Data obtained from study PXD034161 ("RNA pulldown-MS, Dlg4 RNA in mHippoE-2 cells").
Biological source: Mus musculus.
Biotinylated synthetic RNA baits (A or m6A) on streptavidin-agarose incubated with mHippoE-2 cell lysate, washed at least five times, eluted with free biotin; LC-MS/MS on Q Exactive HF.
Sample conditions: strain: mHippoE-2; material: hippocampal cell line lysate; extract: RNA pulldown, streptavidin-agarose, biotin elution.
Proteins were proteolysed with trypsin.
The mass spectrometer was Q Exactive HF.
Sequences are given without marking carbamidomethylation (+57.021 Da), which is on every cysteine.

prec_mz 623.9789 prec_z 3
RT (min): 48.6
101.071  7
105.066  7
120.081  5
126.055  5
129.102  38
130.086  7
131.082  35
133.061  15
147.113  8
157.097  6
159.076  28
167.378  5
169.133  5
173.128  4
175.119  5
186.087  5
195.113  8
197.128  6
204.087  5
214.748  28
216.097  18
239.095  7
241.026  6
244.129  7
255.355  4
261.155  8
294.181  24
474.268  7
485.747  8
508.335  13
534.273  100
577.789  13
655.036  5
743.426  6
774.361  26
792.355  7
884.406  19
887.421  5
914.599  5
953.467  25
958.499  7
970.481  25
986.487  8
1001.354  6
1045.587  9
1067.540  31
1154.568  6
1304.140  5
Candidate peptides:
  SASQGALTSPPVSFNNHR [very likely, 90%]
Chemical formula: C79H124N26O27; Calculated monoisotopic mass: 1868.9129 Da; Precursor mass error: +1.0 ppm; Share of listed intensity explained: 59%; Bonds covered: 6 of 17; Residues the ladder does not order: S1-A2, S3-T8, P11-V12, S13-H17
Fragment matches: 101.07 [imm(Q)], 120.08 [imm(F)], 131.08 [a2], 159.08 [b2], 169.13 [PV-CO internal], 175.12 [y1], 186.09 [QG internal], 195.11 [PP internal], 197.13 [PV internal], 216.10 [SQ internal], 294.18 [PPV internal], 485.75 [y8++], 534.27 [y9++], 577.79 [y10++], 774.36 [y6], 953.47 [y8-NH3], 970.48 [y8], 1067.54 [y9], 1154.57 [y10]